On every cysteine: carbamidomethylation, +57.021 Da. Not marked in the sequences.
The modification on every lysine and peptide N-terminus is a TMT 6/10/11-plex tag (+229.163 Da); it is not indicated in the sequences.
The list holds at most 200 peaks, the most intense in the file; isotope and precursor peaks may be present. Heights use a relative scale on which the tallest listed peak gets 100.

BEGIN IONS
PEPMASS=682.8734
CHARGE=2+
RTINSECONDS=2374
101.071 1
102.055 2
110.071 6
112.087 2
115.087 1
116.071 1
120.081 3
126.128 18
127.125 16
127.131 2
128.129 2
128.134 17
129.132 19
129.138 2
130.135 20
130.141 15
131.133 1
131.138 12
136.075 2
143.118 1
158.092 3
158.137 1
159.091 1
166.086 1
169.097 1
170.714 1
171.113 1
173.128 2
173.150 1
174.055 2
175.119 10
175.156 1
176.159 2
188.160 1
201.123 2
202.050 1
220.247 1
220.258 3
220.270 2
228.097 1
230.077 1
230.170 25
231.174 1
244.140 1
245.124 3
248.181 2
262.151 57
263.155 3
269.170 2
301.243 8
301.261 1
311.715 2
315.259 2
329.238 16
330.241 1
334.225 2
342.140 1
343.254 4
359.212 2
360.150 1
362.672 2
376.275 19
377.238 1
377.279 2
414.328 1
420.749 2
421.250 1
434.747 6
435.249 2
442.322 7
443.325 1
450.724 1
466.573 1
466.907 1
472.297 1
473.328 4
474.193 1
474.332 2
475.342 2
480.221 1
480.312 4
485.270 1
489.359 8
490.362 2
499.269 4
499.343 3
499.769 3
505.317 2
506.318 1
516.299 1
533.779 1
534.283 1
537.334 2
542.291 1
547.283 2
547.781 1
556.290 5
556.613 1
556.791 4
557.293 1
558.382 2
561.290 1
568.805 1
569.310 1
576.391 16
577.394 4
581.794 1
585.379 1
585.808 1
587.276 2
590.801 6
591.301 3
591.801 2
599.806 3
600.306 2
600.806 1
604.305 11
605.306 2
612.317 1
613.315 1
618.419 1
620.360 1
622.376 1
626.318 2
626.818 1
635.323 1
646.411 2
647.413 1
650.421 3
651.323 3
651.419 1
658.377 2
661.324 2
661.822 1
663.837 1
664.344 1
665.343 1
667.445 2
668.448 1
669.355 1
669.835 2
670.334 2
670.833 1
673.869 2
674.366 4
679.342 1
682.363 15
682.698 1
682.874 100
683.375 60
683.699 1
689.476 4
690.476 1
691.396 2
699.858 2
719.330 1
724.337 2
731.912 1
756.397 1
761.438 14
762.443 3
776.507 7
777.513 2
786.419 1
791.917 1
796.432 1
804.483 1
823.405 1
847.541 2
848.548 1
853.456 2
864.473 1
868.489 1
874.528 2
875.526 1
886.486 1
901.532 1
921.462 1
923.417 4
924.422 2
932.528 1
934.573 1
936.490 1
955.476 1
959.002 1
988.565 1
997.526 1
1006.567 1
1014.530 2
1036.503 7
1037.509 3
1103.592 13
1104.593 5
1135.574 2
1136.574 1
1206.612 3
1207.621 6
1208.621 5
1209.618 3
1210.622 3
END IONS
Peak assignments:
175.119  y1
262.151  y2
604.305  y5
719.330  y6
923.417  y8
1036.503  y9
329.238  b1
442.322  b2
499.343  b3
646.411  b4
761.438  b5
874.528  b6
988.565  b7
1103.592  b8
158.092  y1-NH3
244.140  y2-H2O
245.124  y2-NH3
360.150  y3-NH3
474.193  y4-NH3
587.276  y5-NH3
301.243  a1
414.328  a2
618.419  a4
673.869  precursor-H2O++
682.874  precursor++
143.118  IG-CO internal
171.113  IG internal
230.077  ND internal
112.087  Imm-R-NH3
120.081  Imm-F
230.170  whole tag
126.128  reporter ion
127.125  reporter ion
127.131  reporter ion
128.129  reporter ion
128.134  reporter ion
129.132  reporter ion
129.138  reporter ion
130.135  reporter ion
130.141  reporter ion
131.133  reporter ion
131.138  reporter ion
231.174  whole tag isotope
263.155  y2 isotope
330.241  b1 isotope
443.325  b2 isotope
605.306  y5 isotope
647.413  b4 isotope
683.375  precursor++ isotope
762.443  b5 isotope
875.526  b6 isotope
924.422  y8 isotope
1037.509  y9 isotope
1104.593  b8 isotope
Leading candidate: VIGFDINDSR
Assignment confidence: 0.99
PTMs: only the fixed ones
Molecular formula: C57[13C]4H98N15[15N]O19
Calculated mass: 1363.7299 Da
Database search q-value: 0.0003
From protein: Nucleotide sugar dehydrogenase (DQK91_13895, A0A6P1ZHS2)
Taxon: Oceanidesulfovibrio marinus
Precursor neutral mass: 1363.732 Da
Order taken from the database: none
Another precursor seems to contribute: QEELGLDVLVHGEPER/3 at m/z 683.70, with y6 724.337, b5 786.419, y7 823.405, y8 936.490, b7 1014.530

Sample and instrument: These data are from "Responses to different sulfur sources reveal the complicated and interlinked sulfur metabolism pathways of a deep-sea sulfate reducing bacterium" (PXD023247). The specimen is from Oceanidesulfovibrio marinus. The peptides result from digestion with trypsin. Acquisition: HCD on Q Exactive Plus.